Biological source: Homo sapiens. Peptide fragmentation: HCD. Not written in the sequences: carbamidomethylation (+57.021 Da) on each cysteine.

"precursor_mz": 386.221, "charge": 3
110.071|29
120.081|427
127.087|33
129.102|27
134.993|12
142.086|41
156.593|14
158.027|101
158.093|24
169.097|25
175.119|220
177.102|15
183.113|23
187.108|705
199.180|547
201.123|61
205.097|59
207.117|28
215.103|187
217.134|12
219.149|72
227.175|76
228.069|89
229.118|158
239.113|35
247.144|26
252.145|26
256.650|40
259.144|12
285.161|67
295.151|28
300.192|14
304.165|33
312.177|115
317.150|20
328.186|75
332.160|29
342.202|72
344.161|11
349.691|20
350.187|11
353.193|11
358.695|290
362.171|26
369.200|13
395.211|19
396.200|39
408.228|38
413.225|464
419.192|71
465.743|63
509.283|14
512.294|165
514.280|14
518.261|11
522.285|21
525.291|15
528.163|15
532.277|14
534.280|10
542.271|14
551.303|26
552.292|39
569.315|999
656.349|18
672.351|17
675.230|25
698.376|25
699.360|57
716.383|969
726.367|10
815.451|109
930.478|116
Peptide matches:
1. IIDVFGVTHR | 0.99
Bond coverage: 9 of 9
Measured neutral mass: 1155.641 Da
Order not shown by the fragments: none
What each peak is:
- 175.119: y1
- 312.177: y2
- 156.593: y2++
- 413.225: y3
- 207.117: y3++
- 512.294: y4
- 256.650: y4++
- 569.315: y5
- 285.161: y5++
- 716.383: y6
- 358.695: y6++
- 815.451: y7
- 408.228: y7++
- 930.478: y8
- 465.743: y8++
- 522.285: y9++
- 227.175: b2
- 342.202: b3
- 158.093: y1-NH3
- 295.151: y2-NH3
- 395.211: y3-H2O
- 396.200: y3-NH3
- 551.303: y5-H2O
- 552.292: y5-NH3
- 698.376: y6-H2O
- 699.360: y6-NH3
- 349.691: y6-H2O++
- 199.180: a2
- 177.102: internal FG-CO
- 183.113: internal VT-H2O
- 187.108: internal DV-CO
- 201.123: internal VT
- 205.097: internal FG
- 215.103: internal DV
- 219.149: internal VF-CO
- 229.118: internal ID
- 239.113: internal TH
- 247.144: internal VF
- 304.165: internal VFG
- 328.186: internal IDV
- 362.171: internal DVF
- 419.192: internal DVFG
- 110.071: immonium H
- 120.081: immonium F